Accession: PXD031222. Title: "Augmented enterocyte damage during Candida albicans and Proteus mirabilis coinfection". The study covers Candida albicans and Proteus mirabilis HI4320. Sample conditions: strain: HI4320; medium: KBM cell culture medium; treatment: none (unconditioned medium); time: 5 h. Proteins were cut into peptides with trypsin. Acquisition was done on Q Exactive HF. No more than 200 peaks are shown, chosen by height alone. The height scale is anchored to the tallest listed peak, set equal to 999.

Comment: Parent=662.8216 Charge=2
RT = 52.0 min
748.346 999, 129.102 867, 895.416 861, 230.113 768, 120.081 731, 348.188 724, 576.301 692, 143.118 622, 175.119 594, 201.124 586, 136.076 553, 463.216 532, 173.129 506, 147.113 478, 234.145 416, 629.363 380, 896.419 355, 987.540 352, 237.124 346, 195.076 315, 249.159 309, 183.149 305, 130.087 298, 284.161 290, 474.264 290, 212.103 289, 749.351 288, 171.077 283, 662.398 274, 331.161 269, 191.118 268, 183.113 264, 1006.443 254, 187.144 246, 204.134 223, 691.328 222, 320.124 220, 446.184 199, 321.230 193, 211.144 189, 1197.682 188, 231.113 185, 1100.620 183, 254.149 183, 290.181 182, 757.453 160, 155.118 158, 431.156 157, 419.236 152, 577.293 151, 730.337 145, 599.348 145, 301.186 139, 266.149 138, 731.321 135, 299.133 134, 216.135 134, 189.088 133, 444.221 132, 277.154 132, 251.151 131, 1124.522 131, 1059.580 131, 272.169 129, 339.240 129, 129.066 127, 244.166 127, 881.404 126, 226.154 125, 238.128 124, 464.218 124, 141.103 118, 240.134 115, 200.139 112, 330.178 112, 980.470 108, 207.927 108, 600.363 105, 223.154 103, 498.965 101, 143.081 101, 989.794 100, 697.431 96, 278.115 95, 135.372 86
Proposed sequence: LSTQFGDLDNSK (0.99)
PTMs: none
Molecular formula: C56H89N15O22
Calculated mass: 1323.6307 Da
Mass error: -1.5 ppm
Intensity explained: 55%
Bonds covered: 9 of 11
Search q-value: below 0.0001
Species: Proteus mirabilis
Fragment ions:
120.081: imm(F)
129.102: y(1)-H2O
130.087: y(1)-NH3
147.113: y(1)
171.077: ST-H2O internal
173.129: a(2)
183.113: b(2)-H2O
189.088: ST internal
201.124: b(2)
212.103: TQ-H2O internal
216.135: y(2)-H2O
230.113: TQ internal
234.145: y(2)
284.161: b(3)-H2O
320.124: FGD internal
330.178: y(3)-H2O
331.161: y(3)-NH3
348.188: y(3)
446.184: y(4)-NH3
463.216: y(4)
464.218: STQF internal
576.301: y(5)
577.293: b(5)
691.328: y(6)
730.337: y(7)-H2O
731.321: y(7)-NH3
748.346: y(7)
749.351: y(7) isotope
895.416: y(8)
896.419: y(8) isotope
1006.443: y(9)-NH3
1124.522: y(10)